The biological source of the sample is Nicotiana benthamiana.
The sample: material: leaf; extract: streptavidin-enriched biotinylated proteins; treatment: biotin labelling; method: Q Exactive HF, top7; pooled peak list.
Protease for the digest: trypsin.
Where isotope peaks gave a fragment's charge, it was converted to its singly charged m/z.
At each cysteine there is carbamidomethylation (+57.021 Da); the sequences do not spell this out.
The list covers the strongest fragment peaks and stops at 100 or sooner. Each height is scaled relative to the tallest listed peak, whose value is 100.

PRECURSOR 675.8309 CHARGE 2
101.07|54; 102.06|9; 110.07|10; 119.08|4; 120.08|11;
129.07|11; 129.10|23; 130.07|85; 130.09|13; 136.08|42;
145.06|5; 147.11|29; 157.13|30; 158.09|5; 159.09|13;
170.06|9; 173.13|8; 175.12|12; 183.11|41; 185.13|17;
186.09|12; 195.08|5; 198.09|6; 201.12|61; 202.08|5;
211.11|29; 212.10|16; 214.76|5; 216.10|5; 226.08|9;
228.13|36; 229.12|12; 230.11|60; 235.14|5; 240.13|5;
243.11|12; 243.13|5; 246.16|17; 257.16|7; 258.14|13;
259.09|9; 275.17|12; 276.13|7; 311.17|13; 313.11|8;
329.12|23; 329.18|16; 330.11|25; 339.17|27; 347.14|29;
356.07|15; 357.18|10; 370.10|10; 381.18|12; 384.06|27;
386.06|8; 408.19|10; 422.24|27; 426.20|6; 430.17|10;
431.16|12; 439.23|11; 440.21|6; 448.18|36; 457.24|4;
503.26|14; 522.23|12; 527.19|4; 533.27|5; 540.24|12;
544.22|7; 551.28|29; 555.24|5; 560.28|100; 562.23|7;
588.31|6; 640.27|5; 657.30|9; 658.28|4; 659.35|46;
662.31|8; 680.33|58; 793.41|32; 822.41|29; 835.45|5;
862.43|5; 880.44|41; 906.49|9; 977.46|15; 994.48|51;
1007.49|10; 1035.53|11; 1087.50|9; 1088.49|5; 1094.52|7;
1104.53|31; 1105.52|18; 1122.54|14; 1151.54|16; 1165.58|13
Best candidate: EVQNSIEEFQK
Certainty: firm
Modified residues: none
Theoretical neutral mass: 1349.6463 Da
Precursor mass error: +0.7 ppm
Bond coverage: 9 of 10
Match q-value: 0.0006
Stretches of unproven order: E1-V2
Ions assigned: {"101.07": "immonium Q", "102.06": "a1", "120.08": "immonium F", "129.10": "y1-H2O", "130.09": "y1-NH3", "147.11": "y1", "201.12": "a2", "211.11": "b2-H2O", "229.12": "b2", "257.16": "y2-H2O", "258.14": "y2-NH3", "275.17": "y2", "329.18": "a3", "339.17": "b3-H2O", "357.18": "b3", "422.24": "y3", "533.27": "y4-H2O", "540.24": "b5-H2O", "551.28": "y4", "662.31": "y5-H2O", "680.33": "y5", "793.41": "y6", "862.43": "y7-H2O", "880.44": "y7", "977.46": "y8-NH3", "994.48": "y8", "1104.53": "y9-H2O", "1105.52": "y9-NH3", "1122.54": "y9"}